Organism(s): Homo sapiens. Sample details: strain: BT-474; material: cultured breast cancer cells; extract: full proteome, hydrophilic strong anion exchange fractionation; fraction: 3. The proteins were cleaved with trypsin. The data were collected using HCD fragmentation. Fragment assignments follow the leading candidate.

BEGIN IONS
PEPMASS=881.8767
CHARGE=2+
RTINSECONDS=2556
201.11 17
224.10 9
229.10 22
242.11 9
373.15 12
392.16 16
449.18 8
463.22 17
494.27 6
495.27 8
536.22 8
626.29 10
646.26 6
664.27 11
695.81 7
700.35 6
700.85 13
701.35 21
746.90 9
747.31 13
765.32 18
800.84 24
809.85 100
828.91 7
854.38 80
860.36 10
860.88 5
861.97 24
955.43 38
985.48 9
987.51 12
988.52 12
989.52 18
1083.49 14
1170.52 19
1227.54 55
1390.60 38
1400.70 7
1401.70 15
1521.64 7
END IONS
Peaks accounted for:
y(5): 463.22
y(6): 626.29
y(8): 854.38
y(9): 955.43
y(10): 1083.49
y(11): 1170.52
y(12): 1227.54
y(13): 1390.60
y(13)(2+): 695.81
y(14): 1521.64
y(15)(2+): 809.85
b(2): 242.11
b(3): 373.15
b(4): 536.22
y(15)-18(2+): 800.84
b(2)-18: 224.10
internal-PM-28: 201.11
internal-PM: 229.10
internal-PMY: 392.16
internal-PMYG: 449.18
internal-PMYGSQ: 664.27
Interpretation: (carb)-TPMYGSQTPMYGSGSR
Est. probability: 99%
Alternatives: none in contention
PTMs: carbamylation on the N-terminus
Elemental formula: C73H111N21O26S2
Calculated monoisotopic mass: 1761.7451 Da
Precursor error: -3.5 ppm
Intensity explained: 70%
Bonds covered: 10 of 15
Protein's organism: Homo sapiens
Measured neutral mass: 1761.739 Da
Stretches of unproven order: P9-M10, G12-R16